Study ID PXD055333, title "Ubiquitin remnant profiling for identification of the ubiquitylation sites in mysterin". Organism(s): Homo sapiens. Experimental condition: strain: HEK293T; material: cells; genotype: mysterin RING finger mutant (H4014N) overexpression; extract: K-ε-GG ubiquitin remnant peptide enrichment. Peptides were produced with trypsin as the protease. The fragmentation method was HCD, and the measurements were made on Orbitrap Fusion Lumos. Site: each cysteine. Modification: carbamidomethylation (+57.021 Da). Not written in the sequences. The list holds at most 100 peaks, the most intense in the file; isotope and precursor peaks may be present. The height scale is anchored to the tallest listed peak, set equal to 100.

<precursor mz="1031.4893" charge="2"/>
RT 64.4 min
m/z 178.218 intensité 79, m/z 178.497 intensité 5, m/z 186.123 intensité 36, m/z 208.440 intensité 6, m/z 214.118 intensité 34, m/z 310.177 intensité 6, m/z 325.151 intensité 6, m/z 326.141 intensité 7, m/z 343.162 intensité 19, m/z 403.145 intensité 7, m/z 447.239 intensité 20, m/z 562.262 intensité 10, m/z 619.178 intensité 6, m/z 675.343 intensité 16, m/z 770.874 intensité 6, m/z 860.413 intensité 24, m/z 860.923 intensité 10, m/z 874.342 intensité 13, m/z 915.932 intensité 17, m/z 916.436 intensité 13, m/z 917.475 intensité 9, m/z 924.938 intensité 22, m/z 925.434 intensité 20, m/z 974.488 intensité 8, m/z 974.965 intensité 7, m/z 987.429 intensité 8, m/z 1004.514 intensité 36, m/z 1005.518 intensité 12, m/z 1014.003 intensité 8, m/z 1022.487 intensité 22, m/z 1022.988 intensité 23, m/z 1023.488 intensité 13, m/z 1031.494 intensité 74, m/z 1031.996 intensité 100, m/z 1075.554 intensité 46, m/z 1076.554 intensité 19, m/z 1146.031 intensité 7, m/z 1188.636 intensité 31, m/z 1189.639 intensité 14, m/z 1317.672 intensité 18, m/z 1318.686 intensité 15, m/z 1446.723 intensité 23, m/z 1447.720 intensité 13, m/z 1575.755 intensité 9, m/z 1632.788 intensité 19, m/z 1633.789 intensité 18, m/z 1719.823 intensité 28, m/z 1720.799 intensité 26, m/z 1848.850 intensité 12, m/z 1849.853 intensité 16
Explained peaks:
310.177	y2 +YK
447.239	y3 +H
562.262	y4 +D
675.343	y5 +L
917.475	y6 +K(gg)
1004.514	y7 +S
1075.554	y8 +A
1188.636	y9 +L
1317.672	y10 +E
1446.723	y11 +E
1575.755	y12 +E
1632.788	y13 +G
1719.823	y14 +S
860.413	y14 2+
1848.850	y15 +E
924.938	y15 2+
214.118	b2 +NV
343.162	b3 +E
874.342	b8
987.429	b9 +L
915.932	y15-H2O 2+
325.151	b3-H2O
186.123	a2
1022.487	precursor-H2O 2+
1031.494	precursor 2+
403.145	ESGE internal
916.436	y15-H2O 2+ iso1
925.434	y15 2+ iso1
1005.518	y7 iso1
1022.988	precursor-H2O 2+ iso1
1023.488	precursor-H2O 2+ iso2
1031.996	precursor 2+ iso1
1076.554	y8 iso1
1189.639	y9 iso1
1318.686	y10 iso1
1447.720	y11 iso1
1633.789	y13 iso1
1849.853	y15 iso1
Ranked matches:
  NVESGEEELASK(gg)LDHYK (near certain, 99%)
Formula: C87H136N24O34
Calculated mass: 2060.9651 Da
Bond coverage: 14 of 16
From protein: Serine/threonine-protein phosphatase PGAM5, mitochondrial (PGAM5, Q96HS1)
Protein positions: 77-93
Observed mass: 2060.964 Da
Order not shown by the fragments: N1-V2, Y16-K17